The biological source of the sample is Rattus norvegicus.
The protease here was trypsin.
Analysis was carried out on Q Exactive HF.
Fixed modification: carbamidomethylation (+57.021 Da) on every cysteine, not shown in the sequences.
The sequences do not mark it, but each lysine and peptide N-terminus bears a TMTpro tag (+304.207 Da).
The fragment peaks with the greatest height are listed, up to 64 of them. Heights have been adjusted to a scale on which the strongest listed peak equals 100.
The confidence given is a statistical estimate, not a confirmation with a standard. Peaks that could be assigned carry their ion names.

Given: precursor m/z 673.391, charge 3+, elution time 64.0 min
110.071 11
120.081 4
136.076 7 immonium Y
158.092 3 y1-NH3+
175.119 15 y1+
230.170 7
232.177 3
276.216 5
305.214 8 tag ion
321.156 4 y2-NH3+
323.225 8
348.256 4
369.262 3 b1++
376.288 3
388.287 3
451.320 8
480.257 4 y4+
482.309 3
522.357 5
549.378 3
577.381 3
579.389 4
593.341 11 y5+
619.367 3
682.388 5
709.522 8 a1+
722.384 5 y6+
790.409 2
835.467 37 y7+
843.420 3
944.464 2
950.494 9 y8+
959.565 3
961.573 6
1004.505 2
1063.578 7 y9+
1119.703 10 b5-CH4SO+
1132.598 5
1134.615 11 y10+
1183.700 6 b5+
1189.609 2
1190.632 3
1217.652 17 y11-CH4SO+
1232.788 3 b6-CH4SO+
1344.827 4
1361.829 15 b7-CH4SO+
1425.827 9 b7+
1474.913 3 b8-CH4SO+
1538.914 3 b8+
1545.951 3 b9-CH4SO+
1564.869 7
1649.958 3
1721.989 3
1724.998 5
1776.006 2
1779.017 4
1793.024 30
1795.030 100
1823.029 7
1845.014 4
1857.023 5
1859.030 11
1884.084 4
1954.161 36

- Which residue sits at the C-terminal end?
  The residue is arginine (R).

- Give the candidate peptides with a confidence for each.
  KM(+15.99)ALDIEIAAYR
Posterior probability: 0.99
Lower-ranked matches: nothing close

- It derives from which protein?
  Alpha-internexin (Ina, P23565), residues 386 to 397; the same sequence is also encoded elsewhere (other genes: 3).